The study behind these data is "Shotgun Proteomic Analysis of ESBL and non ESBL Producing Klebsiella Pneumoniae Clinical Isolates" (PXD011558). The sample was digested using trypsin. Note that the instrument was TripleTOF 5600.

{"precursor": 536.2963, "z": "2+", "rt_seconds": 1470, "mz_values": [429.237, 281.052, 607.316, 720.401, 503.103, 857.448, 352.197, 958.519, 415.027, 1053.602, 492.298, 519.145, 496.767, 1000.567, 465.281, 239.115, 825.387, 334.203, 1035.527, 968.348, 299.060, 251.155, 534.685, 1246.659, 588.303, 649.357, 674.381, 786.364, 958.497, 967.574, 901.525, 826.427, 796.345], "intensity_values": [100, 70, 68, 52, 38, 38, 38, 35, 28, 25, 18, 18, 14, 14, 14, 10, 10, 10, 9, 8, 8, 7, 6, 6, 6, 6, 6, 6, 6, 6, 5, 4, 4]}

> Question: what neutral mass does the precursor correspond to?
1070.578 Da, calculated as (m/z − 1.00728) × 2.

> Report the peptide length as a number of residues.
The peptide is 9 residues long.

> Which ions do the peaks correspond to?
429.237,y(7) 2+
607.316,y(5)
720.401,y(6)
857.448,y(7)
352.197,b(3)
958.519,y(8)
492.298,y(4)
465.281,b(4)
239.115,internal TH
826.427,b(7)

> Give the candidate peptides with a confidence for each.
LTHIDFVRA (very high)

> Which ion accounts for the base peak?
m/z 429.237 is due to y(7) 2+, that is, the last 7 residues (HIDFVRA), charge 2+.

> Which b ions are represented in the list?
b3, b4 and b7.

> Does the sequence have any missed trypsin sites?
1 altogether: after R8.